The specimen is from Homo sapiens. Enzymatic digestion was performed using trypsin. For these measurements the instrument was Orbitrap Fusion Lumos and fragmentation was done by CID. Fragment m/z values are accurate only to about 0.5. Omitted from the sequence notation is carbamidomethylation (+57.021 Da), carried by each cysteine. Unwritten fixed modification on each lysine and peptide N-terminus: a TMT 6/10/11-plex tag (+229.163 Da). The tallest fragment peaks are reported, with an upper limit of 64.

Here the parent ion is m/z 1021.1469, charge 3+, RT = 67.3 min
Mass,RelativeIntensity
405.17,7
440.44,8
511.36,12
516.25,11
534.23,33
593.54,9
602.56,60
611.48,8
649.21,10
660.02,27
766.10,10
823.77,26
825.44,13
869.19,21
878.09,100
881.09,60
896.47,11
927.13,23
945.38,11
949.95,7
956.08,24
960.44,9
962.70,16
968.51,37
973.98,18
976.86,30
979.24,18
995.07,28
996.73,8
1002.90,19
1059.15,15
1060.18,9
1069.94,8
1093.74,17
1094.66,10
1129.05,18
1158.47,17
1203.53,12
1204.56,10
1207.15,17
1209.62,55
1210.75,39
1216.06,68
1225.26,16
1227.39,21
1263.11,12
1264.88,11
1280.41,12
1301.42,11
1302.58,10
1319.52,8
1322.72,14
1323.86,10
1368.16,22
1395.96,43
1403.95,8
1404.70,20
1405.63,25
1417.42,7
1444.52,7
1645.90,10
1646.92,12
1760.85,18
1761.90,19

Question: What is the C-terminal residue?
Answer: Residue: arginine (R).

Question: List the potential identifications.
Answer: PLAGQEAVVDLHADDSRIS[+79.9663]EDETER
Conf.: 0.95

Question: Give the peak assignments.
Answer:
m/z 405.17: y3
m/z 440.44: b2
m/z 511.36: b3
m/z 516.25: y4-H2O
m/z 534.23: y4
m/z 602.56: y10-H3PO4++
m/z 649.21: y5
m/z 660.02: y11-H3PO4++
m/z 766.10: b13++ or y12++
m/z 823.77: b14++
m/z 825.44: b6
m/z 878.09: y15-H3PO4++
m/z 881.09: b15++
m/z 896.47: b7
m/z 927.13: y15++
m/z 945.38: y7
m/z 960.44: y8-H3PO4
m/z 1002.90: b17++
m/z 1059.15: b18++
m/z 1069.94: y19-H3PO4++
m/z 1093.74: b19-H3PO4++
m/z 1203.53: y10-H3PO4
m/z 1204.56: y10-H3PO4 isotope
m/z 1207.15: b20++
m/z 1209.62: b10
m/z 1210.75: b10 isotope
m/z 1216.06: b21-H3PO4++
m/z 1264.88: b21++
m/z 1280.41: b22-H3PO4++
m/z 1301.42: y10
m/z 1302.58: y10 isotope
m/z 1322.72: b11
m/z 1323.86: b11 isotope
m/z 1368.16: y24++
m/z 1444.52: b24++
m/z 1645.90: b14
m/z 1646.92: b14 isotope
m/z 1760.85: b15
m/z 1761.90: b15 isotope

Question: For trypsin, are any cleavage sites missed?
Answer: The peptide has 1, after R17.

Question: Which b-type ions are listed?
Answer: b2, b3, b6, b7, b10, b11, b14, b15, b17, b18, b20, b21 and b24.

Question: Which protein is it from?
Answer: Apoptotic chromatin condensation inducer in the nucleus (ACIN1, Q9UKV3), residues 880 to 904.

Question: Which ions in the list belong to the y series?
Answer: y3, y4, y5, y7, y10, y15 and y24.